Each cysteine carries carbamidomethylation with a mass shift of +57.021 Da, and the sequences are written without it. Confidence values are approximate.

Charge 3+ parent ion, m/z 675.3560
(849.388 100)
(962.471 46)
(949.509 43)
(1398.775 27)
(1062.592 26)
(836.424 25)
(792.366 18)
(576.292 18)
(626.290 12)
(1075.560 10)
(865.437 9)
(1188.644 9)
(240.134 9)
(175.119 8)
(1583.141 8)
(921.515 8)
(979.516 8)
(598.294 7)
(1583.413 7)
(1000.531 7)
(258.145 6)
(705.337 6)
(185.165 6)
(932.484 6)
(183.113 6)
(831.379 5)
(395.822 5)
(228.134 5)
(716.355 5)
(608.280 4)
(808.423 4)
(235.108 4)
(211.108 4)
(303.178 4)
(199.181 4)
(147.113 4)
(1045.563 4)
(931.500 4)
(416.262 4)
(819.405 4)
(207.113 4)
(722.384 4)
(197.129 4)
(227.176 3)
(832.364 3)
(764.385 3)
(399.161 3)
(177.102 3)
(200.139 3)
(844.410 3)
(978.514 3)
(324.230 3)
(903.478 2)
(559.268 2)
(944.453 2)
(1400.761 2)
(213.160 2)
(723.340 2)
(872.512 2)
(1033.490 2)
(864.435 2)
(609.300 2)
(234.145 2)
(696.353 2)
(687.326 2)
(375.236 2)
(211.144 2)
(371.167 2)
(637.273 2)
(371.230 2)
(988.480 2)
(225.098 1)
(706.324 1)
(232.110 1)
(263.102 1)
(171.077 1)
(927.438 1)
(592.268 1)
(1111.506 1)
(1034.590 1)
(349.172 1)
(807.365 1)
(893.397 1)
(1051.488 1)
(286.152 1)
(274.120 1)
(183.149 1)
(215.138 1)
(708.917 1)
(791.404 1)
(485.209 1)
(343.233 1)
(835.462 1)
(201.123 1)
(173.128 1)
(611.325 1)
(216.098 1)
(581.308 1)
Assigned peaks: 175.119 y1; 183.149 PI-28 internal; 199.181 II-28 internal; 200.139 a2; 211.108 b2-17; 211.144 PI internal; 225.098 SH internal; 227.176 II internal; 228.134 b2; 240.134 LGS-18 internal; 258.145 LGS internal; 274.120 CL internal; 286.152 y2-17; 303.178 y2; 324.230 PII internal; 371.230 ILGS internal; 399.161 SSSH internal; 416.262 y3; 559.268 y4-17; 576.292 y4; 598.294 a6; 608.280 b6-18; 626.290 b6; 687.326 y5-18; 705.337 y5; 723.340 b7; 792.366 y6; 819.405 b8-17; 831.379 y7-18; 832.364 y7-17; 836.424 b8; 849.388 y7; 921.515 a9; 931.500 b9-18; 932.484 b9-17; 944.453 y8-18; 949.509 b9; 962.471 y8; 1045.563 b10-17; 1062.592 b10; 1075.560 y9; 1188.644 y10; 1398.775 y12
Candidates, best first:
* LNSSSHPIIILGSECLQR: 99%
Mass error: -2.9 ppm | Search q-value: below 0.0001 | From protein: NADH-ubiquinone oxidoreductase 75 kDa subunit, mitochondrial (A0A3Q0KEP5) | Taxon: Schistosoma mansoni | Precursor neutral mass: 2023.046 Da | Order taken from the database: L1-N2, S3-H6

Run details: Taxon: Schistosoma mansoni. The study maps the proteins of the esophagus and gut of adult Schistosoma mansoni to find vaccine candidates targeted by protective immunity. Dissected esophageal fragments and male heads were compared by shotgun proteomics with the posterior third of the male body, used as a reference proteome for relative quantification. Conditions of this sample: material: esophageal fragment; time: adult, 45 days after mouse infection. Proteolytic enzyme: trypsin.